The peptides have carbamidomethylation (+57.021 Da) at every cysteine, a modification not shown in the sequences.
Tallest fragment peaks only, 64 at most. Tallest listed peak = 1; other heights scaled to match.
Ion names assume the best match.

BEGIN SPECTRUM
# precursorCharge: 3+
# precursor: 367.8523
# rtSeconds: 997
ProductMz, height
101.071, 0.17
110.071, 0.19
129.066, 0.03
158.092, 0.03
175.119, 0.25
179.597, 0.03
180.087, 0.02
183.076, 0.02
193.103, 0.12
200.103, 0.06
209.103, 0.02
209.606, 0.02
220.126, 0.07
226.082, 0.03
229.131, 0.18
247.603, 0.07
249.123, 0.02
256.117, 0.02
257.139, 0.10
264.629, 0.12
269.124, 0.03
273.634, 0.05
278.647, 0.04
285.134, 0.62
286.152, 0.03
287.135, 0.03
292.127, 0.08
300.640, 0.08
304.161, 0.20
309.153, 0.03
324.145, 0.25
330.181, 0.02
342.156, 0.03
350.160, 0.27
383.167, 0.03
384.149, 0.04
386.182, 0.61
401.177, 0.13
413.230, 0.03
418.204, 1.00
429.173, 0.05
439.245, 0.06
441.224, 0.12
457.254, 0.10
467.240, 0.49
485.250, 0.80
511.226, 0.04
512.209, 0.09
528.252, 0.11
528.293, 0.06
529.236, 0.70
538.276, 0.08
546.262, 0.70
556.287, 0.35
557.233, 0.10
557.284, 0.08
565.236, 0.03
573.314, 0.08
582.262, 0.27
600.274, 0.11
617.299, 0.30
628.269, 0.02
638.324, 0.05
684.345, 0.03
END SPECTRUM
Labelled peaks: {"175.119": "y1 +R", "304.161": "y2 +E", "418.204": "y3 +N", "209.606": "y3++", "546.262": "y4 +Q", "273.634": "y4++", "617.299": "y5 +A", "309.153": "y5++", "285.134": "b2 +HF", "386.182": "b3 +T", "485.250": "b4 +V", "556.287": "b5 +A", "278.647": "b5++", "684.345": "b6 +Q", "158.092": "y1-NH3", "286.152": "y2-H2O", "287.135": "y2-NH3", "401.177": "y3-NH3", "528.252": "y4-H2O", "529.236": "y4-NH3", "264.629": "y4-H2O++", "600.274": "y5-NH3", "300.640": "y5-NH3++", "467.240": "b4-H2O", "538.276": "b5-H2O", "257.139": "a2", "457.254": "a4", "528.293": "a5", "200.103": "internal AQ", "249.123": "internal FT", "101.071": "imm(Q)", "110.071": "imm(H)"}
Assignment: HFTVAQNER, 0.99
Modified residues: none
Theoretical neutral mass: 1100.5363 Da
Bonds covered: 7 of 8

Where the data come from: Sample conditions: run type: standard. Precursors were fragmented using HCD. Origin: chemical peptide synthesis.